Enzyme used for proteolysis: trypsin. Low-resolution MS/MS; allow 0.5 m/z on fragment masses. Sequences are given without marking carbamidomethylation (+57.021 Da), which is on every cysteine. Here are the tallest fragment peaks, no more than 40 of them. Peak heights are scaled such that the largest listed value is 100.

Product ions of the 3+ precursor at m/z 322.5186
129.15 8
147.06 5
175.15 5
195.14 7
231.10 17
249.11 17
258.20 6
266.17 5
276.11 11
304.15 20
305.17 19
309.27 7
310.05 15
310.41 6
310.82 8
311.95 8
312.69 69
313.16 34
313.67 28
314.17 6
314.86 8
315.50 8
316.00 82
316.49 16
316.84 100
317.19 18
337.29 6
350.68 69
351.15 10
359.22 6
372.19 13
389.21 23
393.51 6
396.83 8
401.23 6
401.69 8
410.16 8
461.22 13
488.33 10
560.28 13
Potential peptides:
- KHPDVIEK	confident
Elemental formula: C43H72N12O13
Theoretical neutral mass: 964.5342 Da
Bonds covered: 5 of 7
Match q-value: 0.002
Measured neutral mass: 964.534 Da
Matched peaks:
* 129.15 = y_1-H2O
* 147.06 = y_1
* 195.14 = y_3^2
* 249.11 = b_2-NH3
* 258.20 = y_2-H2O
* 266.17 = b_2
* 276.11 = y_2
* 316.84 = precursor-H2O^3
* 350.68 = y_6^2
* 372.19 = y_3-NH3
* 389.21 = y_3
* 488.33 = y_4